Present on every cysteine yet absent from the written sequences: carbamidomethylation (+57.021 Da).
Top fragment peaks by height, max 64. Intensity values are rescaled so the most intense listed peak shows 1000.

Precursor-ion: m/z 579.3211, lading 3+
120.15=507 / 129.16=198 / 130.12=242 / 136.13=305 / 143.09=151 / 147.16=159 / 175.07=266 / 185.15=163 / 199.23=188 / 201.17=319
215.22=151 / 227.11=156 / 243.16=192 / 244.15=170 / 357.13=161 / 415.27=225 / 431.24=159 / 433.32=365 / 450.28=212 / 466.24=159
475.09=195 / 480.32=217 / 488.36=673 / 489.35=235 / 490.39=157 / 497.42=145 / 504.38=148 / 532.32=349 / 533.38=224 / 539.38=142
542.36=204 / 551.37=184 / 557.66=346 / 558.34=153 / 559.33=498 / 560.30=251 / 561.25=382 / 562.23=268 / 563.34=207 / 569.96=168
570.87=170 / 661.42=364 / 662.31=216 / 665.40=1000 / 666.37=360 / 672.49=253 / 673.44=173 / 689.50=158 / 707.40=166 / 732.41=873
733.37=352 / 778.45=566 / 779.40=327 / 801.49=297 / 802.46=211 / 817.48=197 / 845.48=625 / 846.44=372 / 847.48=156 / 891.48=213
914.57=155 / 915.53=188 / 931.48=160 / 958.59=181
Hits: {"(-17.03)-QAHLVEALLLSQQFR": 0.99}
Mods: cyclisation to pyroglutamate on the N-terminus
Formula: C79H126N22O22
Calculated mass: 1734.9417 Da
Error: -0.1 ppm
Bond coverage: 9 of 14
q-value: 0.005
From protein: Dystonin-like (A0A913WYD5)
Location: 7637-7651
Species: Exaiptasia diaphana
Ions assigned: 120.15 = immonium F, 175.07 = y(1), 415.27 = b(4)-H2O, 433.32 = b(4), 450.28 = y(3), 532.32 = b(5), 570.87 = b(11)-H2O 2+, 661.42 = b(6), 665.40 = y(5), 666.37 = y(5) M+1, 732.41 = b(7), 733.37 = b(7) M+1, 778.45 = y(6), 779.40 = y(6) M+1, 845.48 = b(8), 846.44 = b(8) M+1, 891.48 = y(7), 958.59 = b(9)

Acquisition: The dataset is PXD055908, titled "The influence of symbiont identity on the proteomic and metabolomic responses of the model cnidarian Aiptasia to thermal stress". The sample is from Exaiptasia diaphana. Experimental condition: material: host tissue fraction (symbionts removed). Digestion protease: trypsin. How were the spectra acquired? On Orbitrap Fusion Lumos, using HCD. Low-resolution MS/MS; allow 0.5 m/z on fragment masses.